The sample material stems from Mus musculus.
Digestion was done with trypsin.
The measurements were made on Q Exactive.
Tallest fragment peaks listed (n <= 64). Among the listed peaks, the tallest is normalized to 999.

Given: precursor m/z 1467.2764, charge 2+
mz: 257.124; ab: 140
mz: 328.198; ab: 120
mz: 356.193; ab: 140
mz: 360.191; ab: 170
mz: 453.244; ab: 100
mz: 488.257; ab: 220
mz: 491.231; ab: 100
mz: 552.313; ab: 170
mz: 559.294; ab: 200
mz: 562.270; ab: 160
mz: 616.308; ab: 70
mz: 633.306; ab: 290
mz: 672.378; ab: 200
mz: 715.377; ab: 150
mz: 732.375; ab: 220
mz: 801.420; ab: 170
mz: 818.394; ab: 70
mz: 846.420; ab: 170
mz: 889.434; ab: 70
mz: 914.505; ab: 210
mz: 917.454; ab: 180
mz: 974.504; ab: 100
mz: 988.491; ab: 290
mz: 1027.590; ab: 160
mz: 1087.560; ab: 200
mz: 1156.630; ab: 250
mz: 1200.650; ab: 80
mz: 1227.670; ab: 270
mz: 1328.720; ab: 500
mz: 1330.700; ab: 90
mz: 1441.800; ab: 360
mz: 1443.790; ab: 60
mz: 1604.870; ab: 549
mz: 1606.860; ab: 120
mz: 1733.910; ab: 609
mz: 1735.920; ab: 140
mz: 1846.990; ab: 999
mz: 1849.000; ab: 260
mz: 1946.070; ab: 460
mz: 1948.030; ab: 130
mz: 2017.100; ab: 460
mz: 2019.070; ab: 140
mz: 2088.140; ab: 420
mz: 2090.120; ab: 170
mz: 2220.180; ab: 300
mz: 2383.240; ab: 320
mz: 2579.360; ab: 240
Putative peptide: VGAGAPVYMAAVLEYLTAEILELAGNAAR 99%
Modified residues: none | Precursor mass error: +0.5 ppm | Explained intensity: 77% | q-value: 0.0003 | Precursor neutral mass: 2932.538 Da | Order not shown by the fragments: V1-A5, G25-R29
Peaks accounted for:
mz,ion
488.257,y(5)
559.294,y(6)
672.378,y(7)
801.420,y(8)
914.505,y(9)
1027.590,y(10)
1156.630,y(11)
1227.670,y(12)
1328.720,y(13)
1441.800,y(14)
1604.870,y(15)
1733.910,y(16)
1846.990,y(17)
1946.070,y(18)
2017.100,y(19)
2088.140,y(20)
356.193,b(5)
453.244,b(6)
552.313,b(7)
715.377,b(8)
846.420,b(9)
917.454,b(10)
988.491,b(11)
1087.560,b(12)
1200.650,b(13)
328.198,a(5)
257.124,internal-NAA
360.191,internal-PVY
491.231,internal-PVYM
562.270,internal-PVYMA
633.306,internal-PVYMAA